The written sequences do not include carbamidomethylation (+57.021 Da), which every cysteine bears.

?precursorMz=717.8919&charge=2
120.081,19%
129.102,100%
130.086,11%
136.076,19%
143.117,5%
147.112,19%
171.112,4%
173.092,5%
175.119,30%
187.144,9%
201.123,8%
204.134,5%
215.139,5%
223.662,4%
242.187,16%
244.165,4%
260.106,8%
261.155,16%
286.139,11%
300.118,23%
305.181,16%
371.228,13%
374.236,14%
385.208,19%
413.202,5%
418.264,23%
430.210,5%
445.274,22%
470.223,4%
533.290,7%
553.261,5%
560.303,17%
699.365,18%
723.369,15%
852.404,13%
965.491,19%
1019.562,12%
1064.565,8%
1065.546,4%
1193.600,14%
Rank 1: LKEVLEYN(deam)ALGGK
Probability: 99%
Mods: deamidation on N8
Chemical formula: C65H107N15O21
Monoisotopic mass: 1433.7766 Da
Share of listed intensity explained: 56%
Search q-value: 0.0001
Protein's organism: Mus musculus
Neutral mass: 1433.769 Da
Peak assignments:
129.10,y1-H2O
130.09,y1-NH3
136.08,immonium Y
147.11,y1
204.13,y2
242.19,b2
261.16,y3
371.23,b3
374.24,y4
445.27,y5
560.30,y6
723.37,y7
852.40,y8
965.49,y9
1064.57,y10
1193.60,y11

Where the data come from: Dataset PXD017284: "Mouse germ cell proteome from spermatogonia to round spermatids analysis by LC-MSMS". The sample analysed here came from Mus musculus. Sample conditions: material: male germ cells; fraction: fraction 2. Digestion protease: trypsin. Run on Q Exactive HF, fragmented with HCD.